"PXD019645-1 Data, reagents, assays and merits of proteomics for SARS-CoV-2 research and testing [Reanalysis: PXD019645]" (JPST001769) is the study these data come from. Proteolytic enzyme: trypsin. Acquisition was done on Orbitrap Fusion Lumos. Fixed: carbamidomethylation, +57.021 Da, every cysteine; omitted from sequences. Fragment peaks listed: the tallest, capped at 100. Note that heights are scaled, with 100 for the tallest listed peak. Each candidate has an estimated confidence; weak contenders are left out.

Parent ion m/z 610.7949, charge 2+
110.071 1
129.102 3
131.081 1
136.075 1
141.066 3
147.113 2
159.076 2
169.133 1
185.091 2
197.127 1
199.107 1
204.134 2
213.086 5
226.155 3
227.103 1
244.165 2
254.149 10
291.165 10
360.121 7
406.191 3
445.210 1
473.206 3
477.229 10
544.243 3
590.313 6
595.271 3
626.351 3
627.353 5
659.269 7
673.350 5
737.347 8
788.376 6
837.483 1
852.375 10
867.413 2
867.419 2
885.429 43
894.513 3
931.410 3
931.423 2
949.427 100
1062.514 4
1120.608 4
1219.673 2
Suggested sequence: GTIPDM(ox)IADSGK (prob. 99%)
Modifications: oxidation on M6
Mass error: -0.2 ppm
Backbone bonds with an ion: 10 of 11
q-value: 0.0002
Stretches of unproven order: G1-T2
Ions assigned: {"147.113": "y1", "204.134": "y2", "291.165": "y3", "406.191": "y4", "477.229": "y5", "590.313": "y6", "737.347": "y7", "852.375": "y8", "949.427": "y9", "1062.514": "y10", "159.076": "b2", "129.102": "y1-H2O", "673.350": "y7-CH4SO", "788.376": "y8-CH4SO", "885.429": "y9-CH4SO", "931.423": "y9-H2O", "141.066": "b2-H2O", "254.149": "b3-H2O", "131.081": "a2", "244.165": "a3", "185.091": "int PD-CO", "213.086": "int PD", "360.121": "int PDM(ox)", "473.206": "int IPDM(ox)", "544.243": "int PDM(ox)IA", "659.269": "int PDM(ox)IAD"}